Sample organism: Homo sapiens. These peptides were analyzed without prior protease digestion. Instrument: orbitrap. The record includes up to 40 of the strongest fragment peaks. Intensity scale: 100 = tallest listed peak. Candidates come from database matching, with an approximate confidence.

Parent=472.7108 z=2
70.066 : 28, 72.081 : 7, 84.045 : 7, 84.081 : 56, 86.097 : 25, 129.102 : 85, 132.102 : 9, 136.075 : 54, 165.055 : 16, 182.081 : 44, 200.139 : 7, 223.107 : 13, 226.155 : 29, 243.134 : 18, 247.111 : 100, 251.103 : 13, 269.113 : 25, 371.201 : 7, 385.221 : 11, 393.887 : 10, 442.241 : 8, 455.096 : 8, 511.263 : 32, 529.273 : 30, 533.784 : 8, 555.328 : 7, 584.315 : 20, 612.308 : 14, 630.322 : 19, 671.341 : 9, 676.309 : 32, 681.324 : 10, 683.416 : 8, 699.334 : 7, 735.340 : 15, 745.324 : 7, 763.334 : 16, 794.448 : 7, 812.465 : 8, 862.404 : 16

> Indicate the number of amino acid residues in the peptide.
8 residues long.

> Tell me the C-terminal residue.
The residue is tyrosine (Y).

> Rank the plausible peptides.
RLDGSM[Oxidation]SY (99%)

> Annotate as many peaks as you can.
  86.097 immonium L/I
  136.075 immonium Y
  182.081 y(1)
  251.103 y(2)-18
  269.113 y(2)
  385.221 b(3)
  442.241 b(4)
  511.263 b(5)-18
  529.273 b(5)
  612.308 b(6)-64
  676.309 b(6)
  735.340 a(7)
  745.324 b(7)-18
  763.334 b(7)